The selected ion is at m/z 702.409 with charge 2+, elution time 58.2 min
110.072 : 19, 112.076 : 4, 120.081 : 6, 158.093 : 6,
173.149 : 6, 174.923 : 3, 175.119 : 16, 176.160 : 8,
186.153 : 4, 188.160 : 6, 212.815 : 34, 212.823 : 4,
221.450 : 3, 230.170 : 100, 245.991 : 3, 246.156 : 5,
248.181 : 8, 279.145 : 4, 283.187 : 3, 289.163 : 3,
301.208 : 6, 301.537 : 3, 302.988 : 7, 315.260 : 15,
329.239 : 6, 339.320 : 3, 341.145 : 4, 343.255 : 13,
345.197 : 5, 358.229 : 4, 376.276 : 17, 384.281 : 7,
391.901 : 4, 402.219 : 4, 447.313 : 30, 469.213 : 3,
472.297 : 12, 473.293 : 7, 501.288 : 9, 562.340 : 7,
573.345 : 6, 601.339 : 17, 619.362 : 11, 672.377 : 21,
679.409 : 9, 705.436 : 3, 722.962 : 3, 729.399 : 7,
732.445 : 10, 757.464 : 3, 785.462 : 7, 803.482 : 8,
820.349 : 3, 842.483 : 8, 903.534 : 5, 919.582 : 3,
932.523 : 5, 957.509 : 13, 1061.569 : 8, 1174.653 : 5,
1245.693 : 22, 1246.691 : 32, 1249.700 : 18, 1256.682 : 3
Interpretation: [TMT6plex]-EIEALQDK[TMT6plex] - moderate, 75% / [TMT6plex]-IEEALQDK[TMT6plex] - very low, 20%
Measured neutral mass: 1402.803 Da
Ion assignments (best match):
- 230.170: tag ion
- 672.377: b4
- 376.276: y1
- 601.339: b3
- 472.297: b2
- 619.362: y3
- 732.445: y4
- 803.482: y5
- 785.462: b5
- 473.293: y2-H2O
- 573.345: a3
- 932.523: y6
- 757.464: a5

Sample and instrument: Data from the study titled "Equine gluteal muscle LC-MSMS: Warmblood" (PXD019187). The sample under study is from Equus caballus. Conditions of this sample: strain: Warmblood; material: gluteus medius muscle; mixed groups: myofibrillar myopathy and control horses in one TMT10 set; extract: RIPA buffer protein extract, tryptic peptides. The peptides come from proteins digested with trypsin. Source instrument: Q Exactive HF.